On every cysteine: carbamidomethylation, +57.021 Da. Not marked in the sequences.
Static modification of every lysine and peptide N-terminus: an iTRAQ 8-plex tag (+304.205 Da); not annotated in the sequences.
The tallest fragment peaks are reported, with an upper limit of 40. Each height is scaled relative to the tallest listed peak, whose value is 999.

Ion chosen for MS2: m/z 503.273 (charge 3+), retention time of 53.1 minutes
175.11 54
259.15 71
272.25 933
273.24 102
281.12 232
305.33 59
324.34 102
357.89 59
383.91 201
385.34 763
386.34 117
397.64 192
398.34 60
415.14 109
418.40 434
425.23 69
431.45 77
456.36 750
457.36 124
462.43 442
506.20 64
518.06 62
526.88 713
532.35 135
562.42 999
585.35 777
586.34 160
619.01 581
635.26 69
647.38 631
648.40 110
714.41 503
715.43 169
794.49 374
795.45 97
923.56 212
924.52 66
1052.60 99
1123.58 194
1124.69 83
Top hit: INDFEEAIPR
Assignment confidence: confident
Formula: C60[13C]7H106N17[15N]O21
Calculated monoisotopic mass: 1506.7985 Da
Intensity explained: 89%
Cleavages seen: 9 of 9
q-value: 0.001
Source protein: Protein wntless homolog (Wls, Q6P689)
Residues: 74-83
Order not shown by the fragments: none
Fragment ions:
m/z 562.42: b7 2+
m/z 272.25: y2
m/z 585.35: y5
m/z 385.34: y3
m/z 456.36: y4
m/z 526.88: b6 2+
m/z 647.38: b3
m/z 619.01: b8 2+
m/z 714.41: y6
m/z 462.43: b5 2+
m/z 418.40: b1
m/z 794.49: b4
m/z 923.56: b5
m/z 1123.58: b7
m/z 715.43: y6 13C
m/z 586.34: y5 13C
m/z 532.35: b2
m/z 457.36: y4 13C
m/z 386.34: y3 13C
m/z 648.40: b3 13C
m/z 324.34: b3 2+
m/z 1052.60: b6
m/z 795.45: b4 13C
m/z 1124.69: b7 13C
m/z 431.45: y7 2+
m/z 924.52: b5 13C
m/z 518.06: b6-H2O 2+
m/z 357.89: y6 2+
m/z 175.11: y1

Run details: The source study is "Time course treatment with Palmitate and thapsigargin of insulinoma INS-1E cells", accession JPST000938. The sample material stems from Rattus rattus. Experimental condition: material: INS-1E insulinoma cells; strain: INS-1E. Protein digestion was performed with trypsin. These are CID spectra acquired on LTQ Orbitrap Velos. MS2 resolution: low (0.5 m/z tolerance).